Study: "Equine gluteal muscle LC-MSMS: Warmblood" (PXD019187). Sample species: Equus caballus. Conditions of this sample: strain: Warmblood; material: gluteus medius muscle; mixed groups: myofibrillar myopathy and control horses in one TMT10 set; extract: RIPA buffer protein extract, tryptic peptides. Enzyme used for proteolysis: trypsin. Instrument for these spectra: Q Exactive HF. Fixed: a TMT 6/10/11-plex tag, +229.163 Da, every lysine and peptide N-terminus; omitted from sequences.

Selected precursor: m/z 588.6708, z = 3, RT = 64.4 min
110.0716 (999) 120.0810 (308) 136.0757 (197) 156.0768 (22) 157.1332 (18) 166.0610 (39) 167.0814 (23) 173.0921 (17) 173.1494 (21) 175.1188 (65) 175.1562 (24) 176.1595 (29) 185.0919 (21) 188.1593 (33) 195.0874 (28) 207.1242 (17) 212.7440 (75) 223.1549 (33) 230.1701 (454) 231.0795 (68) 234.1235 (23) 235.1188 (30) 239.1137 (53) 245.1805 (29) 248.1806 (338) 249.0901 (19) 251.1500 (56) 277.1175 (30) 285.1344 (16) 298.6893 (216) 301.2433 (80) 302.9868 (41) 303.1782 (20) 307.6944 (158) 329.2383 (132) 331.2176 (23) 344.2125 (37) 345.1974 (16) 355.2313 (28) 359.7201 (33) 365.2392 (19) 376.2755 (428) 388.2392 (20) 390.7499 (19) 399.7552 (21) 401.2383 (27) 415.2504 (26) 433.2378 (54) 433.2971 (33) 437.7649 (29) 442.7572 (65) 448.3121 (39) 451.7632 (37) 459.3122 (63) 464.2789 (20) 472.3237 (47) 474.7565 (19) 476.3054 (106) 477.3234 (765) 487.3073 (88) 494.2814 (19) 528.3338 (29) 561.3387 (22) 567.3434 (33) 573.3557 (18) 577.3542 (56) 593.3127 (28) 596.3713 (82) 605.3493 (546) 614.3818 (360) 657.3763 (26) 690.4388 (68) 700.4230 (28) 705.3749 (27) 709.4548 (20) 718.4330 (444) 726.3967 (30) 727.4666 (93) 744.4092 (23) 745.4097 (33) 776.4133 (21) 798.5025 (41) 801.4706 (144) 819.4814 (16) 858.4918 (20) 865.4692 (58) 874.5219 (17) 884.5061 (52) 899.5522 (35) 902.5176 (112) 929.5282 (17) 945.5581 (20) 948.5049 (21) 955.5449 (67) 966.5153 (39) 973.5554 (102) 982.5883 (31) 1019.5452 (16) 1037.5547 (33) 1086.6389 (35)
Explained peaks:
110.0716: imm(H)
477.3234: y2
605.3493: b3
230.1701: cleaved tag
718.4330: b4
376.2755: y1
614.3818: y3
120.0810: imm(F)
298.6893: y3-H2O 2+
307.6944: y3 2+
801.4706: b5-CH4SO
329.2383: b1
902.5176: b6-CH4SO
476.3054: b2
973.5554: b7-CH4SO
727.4666: y4
596.3713: y3-H2O
301.2433: a1
231.0795: int M[+15.9949]T-H2O
690.4388: a4
459.3122: y2-H2O
865.4692: b5
251.1500: int LH
577.3542: a3
239.1137: int HT
798.5025: y5
448.3121: a2
966.5153: b6
1086.6389: b8-CH4SO
899.5522: y6
223.1549: int LH-CO
567.3434: prec-CH4SO 3+
1037.5547: b7
982.5883: y7-CH4SO
277.1175: int FE
355.2313: y4-H2O 2+
700.4230: b4-H2O
948.5049: b6-H2O
399.7552: y5 2+
709.4548: y4-H2O
390.7499: y5-H2O 2+
249.0901: int M[+15.9949]T
173.0921: int TA
1019.5452: b7-H2O
Call: VFELM[+15.9949]TALHTK - 99%
Modifications: oxidation on M5
Monoisotopic mass: 1763.0057 Da
Protein's organism: Equus caballus
Order not fixed by the main ion series: none